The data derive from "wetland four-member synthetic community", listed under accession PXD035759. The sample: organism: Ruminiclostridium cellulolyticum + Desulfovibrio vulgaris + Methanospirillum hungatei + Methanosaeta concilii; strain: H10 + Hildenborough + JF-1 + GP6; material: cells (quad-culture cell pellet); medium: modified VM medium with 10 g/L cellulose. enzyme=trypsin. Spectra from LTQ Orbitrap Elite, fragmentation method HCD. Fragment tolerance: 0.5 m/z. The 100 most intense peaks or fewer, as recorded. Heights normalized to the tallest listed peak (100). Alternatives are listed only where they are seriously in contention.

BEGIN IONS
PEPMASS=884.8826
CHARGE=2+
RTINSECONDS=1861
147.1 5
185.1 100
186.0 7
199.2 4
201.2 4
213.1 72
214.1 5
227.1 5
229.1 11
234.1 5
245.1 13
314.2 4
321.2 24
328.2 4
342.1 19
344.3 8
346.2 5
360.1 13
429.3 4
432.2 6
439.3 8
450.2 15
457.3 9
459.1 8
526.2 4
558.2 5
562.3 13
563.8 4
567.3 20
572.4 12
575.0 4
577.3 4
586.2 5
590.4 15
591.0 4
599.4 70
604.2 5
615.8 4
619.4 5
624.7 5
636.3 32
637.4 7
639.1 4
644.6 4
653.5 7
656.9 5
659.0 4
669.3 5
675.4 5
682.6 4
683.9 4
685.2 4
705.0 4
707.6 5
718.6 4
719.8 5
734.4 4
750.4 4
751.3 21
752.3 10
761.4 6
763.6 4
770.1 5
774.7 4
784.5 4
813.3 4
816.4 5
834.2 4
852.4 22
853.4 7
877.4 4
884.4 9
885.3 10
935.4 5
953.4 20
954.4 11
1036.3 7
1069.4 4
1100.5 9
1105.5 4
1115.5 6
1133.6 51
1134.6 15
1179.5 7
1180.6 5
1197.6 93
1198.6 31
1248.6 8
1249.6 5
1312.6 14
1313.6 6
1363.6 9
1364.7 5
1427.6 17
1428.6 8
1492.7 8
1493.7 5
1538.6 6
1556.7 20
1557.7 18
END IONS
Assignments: 147.1 (y1 +K); 234.1 (y2 +S); 321.2 (y3 +S); 450.2 (y4 +E); 636.3 (y5 +W); 751.3 (y6 +D); 852.4 (y7 +T); 953.4 (y8 +T); 1100.5 (y9 +M[Oxidation]); 1197.6 (y10 +P); 599.4 (y10 2+); 1312.6 (y11 +D); 656.9 (y11 2+); 1427.6 (y12 +D); 1556.7 (y13 +E); 213.1 (b2 +LV); 342.1 (b3 +E); 457.3 (b4 +D); 572.4 (b5 +D); 669.3 (b6 +P); 816.4 (b7 +M[Oxidation]); 1133.6 (b10 +TTD); 432.2 (y4-H2O); 619.4 (y5-NH3); 734.4 (y6-NH3); 935.4 (y8-H2O); 1179.5 (y10-H2O); 590.4 (y10-H2O 2+); 1538.6 (y13-H2O); 439.3 (b4-H2O); 1115.5 (b10-H2O); 185.1 (a2); 314.2 (a3); 429.3 (a4); 1105.5 (a10); 637.4 (y5 13C); 752.3 (y6 13C); 853.4 (y7 13C); 954.4 (y8 13C); 1134.6 (b10 13C); 1198.6 (y10 13C); 1313.6 (y11 13C); 1428.6 (y12 13C); 1557.7 (y13 13C)
Assignment: LVEDDPM[Oxidation]TTDWESSK, very strong, 99%
Calculated mass: 1767.7509 Da
Intensity explained: 71%
Backbone bonds with an ion: 13 of 14
Protein's organism: Ruminiclostridium cellulolyticum
Precursor neutral mass: 1767.751 Da
Stretches of unproven order: L1-V2